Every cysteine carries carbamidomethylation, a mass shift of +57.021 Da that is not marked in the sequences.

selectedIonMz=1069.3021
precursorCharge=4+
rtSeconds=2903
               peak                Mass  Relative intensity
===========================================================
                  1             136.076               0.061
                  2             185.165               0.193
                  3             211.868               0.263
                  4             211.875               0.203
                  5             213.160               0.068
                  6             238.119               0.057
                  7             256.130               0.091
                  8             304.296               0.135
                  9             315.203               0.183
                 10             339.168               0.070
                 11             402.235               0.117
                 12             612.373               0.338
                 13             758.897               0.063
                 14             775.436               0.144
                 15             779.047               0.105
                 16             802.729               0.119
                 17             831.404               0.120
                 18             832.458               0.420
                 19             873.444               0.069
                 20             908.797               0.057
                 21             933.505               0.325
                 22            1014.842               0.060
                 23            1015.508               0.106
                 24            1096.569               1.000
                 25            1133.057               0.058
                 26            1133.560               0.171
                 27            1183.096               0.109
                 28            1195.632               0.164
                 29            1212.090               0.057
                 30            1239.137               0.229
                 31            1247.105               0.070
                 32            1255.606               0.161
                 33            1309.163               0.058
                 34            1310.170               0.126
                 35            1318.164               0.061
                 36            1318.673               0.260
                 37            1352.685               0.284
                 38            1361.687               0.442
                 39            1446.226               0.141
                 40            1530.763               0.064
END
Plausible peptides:
1. VLPSPTIHPSQYPAQFAHQTYISASPASTVYTGYPLSPAK via the M+1 peak 90%
Mods: none; Theoretical neutral mass: 4272.1532 Da; Protein match: Homeodomain-interacting protein kinase 2 (HIPK2, Q9H2X6); Residues: 1152-1191; Organism: Homo sapiens; Neutral mass: 4273.179 Da (M+1 peak)
Peak assignments: 315.203 -> y3, 402.235 -> y4, 612.373 -> y6, 775.436 -> y7, 832.458 -> y8, 933.505 -> y9, 1096.569 -> y10, 1195.632 -> y11, 213.160 -> b2, 1239.137 -> b22^2, 1318.164 -> b24^2, 1361.687 -> b25^2, 1352.685 -> b38^3, 1309.163 -> b24-H2O^2, 1530.763 -> b29-H2O^2, 185.165 -> a2, 238.119 -> int. ASP-H2O, 256.130 -> int. ASP, 136.076 -> imm Y, 1318.673 -> b24^2 isotope

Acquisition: The sample was obtained from Homo sapiens. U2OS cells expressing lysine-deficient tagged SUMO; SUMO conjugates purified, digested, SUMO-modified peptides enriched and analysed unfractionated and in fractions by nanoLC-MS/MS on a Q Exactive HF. The digesting enzyme was trypsin. Spectra were acquired by HCD fragmentation.